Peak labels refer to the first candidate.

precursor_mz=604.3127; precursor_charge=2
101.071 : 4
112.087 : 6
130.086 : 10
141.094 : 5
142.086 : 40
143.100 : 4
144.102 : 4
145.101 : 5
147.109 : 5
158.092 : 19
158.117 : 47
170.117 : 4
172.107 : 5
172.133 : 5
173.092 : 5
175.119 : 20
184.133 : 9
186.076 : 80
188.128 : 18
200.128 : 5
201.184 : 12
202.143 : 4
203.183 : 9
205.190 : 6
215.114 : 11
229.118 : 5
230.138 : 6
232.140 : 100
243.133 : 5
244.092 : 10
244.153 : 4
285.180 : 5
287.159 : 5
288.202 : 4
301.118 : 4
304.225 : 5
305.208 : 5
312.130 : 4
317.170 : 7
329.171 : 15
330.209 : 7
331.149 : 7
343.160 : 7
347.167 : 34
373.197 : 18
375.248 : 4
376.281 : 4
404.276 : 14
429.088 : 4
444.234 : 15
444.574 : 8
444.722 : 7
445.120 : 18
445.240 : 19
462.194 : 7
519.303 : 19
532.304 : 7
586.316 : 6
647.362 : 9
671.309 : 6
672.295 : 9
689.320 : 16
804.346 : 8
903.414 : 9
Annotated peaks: 175.119: y1, 232.140: y2, 347.167: y3, 462.194: y4, 689.320: y6, 804.346: y7, 404.276: b1, 519.303: b2, 647.362: b3, 158.092: y1-NH3, 215.114: y2-NH3, 671.309: y6-H2O, 672.295: y6-NH3, 376.281: a1, 343.160: int. DQV, 101.071: imm(Q), 112.087: imm(R-NH3), 305.208: intact tag
Top hit: (+304.21)-VDQVDDGR (confident)
Mods: an iTRAQ 8-plex tag on the N-terminus
Chemical formula: C42[13C]7H82N15[15N]O19
Error: -3.2 ppm
Bond coverage: 7 of 7
From protein: Sad1 and UNC84 domain containing 1 (Sun1, A0A8I6A5F2)
Protein positions: 553-560
Precursor neutral mass: 1206.611 Da

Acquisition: Origin (species): Rattus rattus. Recorded for this sample: material: INS-1E insulinoma cells; strain: INS-1E. Digestion of the proteins employed trypsin. Instrument: LTQ Orbitrap Velos, HCD.